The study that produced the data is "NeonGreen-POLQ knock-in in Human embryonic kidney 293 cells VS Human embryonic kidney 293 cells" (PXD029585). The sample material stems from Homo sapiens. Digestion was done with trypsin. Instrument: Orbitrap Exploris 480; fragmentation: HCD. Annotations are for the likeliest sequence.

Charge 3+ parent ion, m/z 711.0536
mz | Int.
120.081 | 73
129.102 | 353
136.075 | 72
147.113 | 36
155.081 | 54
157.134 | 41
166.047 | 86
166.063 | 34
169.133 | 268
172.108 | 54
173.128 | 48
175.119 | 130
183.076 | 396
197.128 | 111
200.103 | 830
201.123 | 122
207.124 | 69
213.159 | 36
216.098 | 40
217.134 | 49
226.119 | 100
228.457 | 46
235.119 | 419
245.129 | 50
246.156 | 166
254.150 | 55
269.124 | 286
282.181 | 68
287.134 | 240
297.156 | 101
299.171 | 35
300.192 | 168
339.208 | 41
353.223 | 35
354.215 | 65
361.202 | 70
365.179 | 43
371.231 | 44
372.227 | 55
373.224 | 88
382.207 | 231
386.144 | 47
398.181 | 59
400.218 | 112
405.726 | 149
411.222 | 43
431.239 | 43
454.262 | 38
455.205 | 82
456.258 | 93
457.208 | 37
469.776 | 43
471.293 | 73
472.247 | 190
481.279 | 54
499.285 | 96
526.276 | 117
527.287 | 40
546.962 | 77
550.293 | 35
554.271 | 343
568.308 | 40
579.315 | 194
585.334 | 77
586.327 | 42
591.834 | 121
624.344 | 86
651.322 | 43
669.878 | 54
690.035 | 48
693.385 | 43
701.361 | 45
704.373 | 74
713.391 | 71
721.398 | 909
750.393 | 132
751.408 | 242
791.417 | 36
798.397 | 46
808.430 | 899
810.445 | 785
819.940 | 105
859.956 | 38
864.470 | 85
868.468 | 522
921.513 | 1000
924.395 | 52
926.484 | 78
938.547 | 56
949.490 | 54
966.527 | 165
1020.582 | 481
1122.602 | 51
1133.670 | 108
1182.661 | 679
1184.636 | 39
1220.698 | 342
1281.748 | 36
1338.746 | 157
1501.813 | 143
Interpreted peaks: {"y1": 175.119, "y2": 246.156, "y4": 472.247, "y5": 585.334, "y6": 713.391, "y7": 810.445, "y7(2+)": 405.726, "y8": 938.547, "y8(2+)": 469.776, "y10": 1182.661, "y10(2+)": 591.834, "y12": 1338.746, "y12(2+)": 669.878, "y13": 1501.813, "y13(2+)": 751.408, "y14(2+)": 819.940, "y15(2+)": 868.468, "y17(2+)": 966.527, "b2": 200.103, "b3": 297.156, "b9": 949.490, "y5-NH3": 568.308, "y8-NH3": 921.513, "y15-NH3(2+)": 859.956, "b2-NH3": 183.076, "b13-NH3(2+)": 701.361, "a2": 172.108, "int(PV-CO)": 169.133, "int(PV)": 197.128, "int(PH-CO)": 207.124, "int(PF-CO)": 217.134, "int(QP)": 226.119, "int(PH)": 235.119, "int(PF)": 245.129, "int(GVP)": 254.150, "int(KPQ)": 354.215, "int(PFK)": 373.224, "int(PHY)": 398.181, "int(IPEA)": 411.222, "int(PVPH)": 431.239, "int(PHYG)": 455.205, "int(PHYGV)": 554.271, "int(PVPHYG)": 651.322, "immonium F": 120.081, "immonium Y": 136.075}
ID: AQPVPHYGVPFKPQIPEAR
Confidence: 99%
Residues whose order the peaks leave open: A1-Q2, G8-V9, P10-F11, P16-E17
Another precursor seems to contribute: AQSLVISPPAPSPR [z=2] - b3 287.134, b4 400.218, y4 456.258, b5 499.285, y6 624.344, y7 721.398, y8 808.430, y10 1020.582, y11 1133.670, y12 1220.698